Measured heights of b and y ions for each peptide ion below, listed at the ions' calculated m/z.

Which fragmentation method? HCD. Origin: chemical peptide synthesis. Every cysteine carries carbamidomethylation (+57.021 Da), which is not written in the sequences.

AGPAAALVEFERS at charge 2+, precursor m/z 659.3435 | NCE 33
129.07 : 16 (b2)
226.12 : 522 (b3)
262.15 : 115 (y2)
297.16 : 396 (b4)
368.19 : 433 (b5)
391.19 : 66 (y3)
439.23 : 283 (b6)
440.23 : 37 (y7^2+)
538.26 : 239 (y4)
552.31 : 101 (b7)
595.31 : 180 (y11^2+)
623.82 : 12 (y12^2+)
651.38 : 21 (b8)
667.30 : 434 (y5)
766.37 : 703 (y6)
780.43 : 8 (b9)
879.46 : 736 (y7)
950.49 : 1000 (y8)
1021.53 : 675 (y9)
1092.57 : 225 (y10)
1189.62 : 28 (y11)
1246.64 : 7 (y12)

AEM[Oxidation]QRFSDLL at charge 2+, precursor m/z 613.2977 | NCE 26
132.10 : 186 (y1)
201.09 : 158 (b2)
245.19 : 224 (y2)
348.12 : 51 (b3)
360.21 : 29 (y3)
390.18 : 33 (b6^2+)
447.24 : 15 (y4)
476.18 : 16 (b4)
491.21 : 950 (b8^2+)
513.26 : 69 (y8^2+)
547.75 : 350 (b9^2+)
577.78 : 19 (y9^2+)
594.31 : 19 (y5)
632.28 : 111 (b5)
750.41 : 86 (y6)
779.35 : 116 (b6)
866.38 : 159 (b7)
878.47 : 126 (y7)
981.41 : 1000 (b8)
1025.51 : 209 (y8)
1094.49 : 370 (b9)
1154.55 : 7 (y9)

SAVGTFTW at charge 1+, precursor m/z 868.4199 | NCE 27
159.08 : 124 (b2)
205.10 : 277 (y1)
258.14 : 284 (b3)
306.14 : 1000 (y2)
315.17 : 163 (b4)
416.21 : 419 (b5)
453.21 : 309 (y3)
554.26 : 80 (y4)
563.28 : 346 (b6)
611.28 : 170 (y5)
664.33 : 373 (b7)
710.35 : 367 (y6)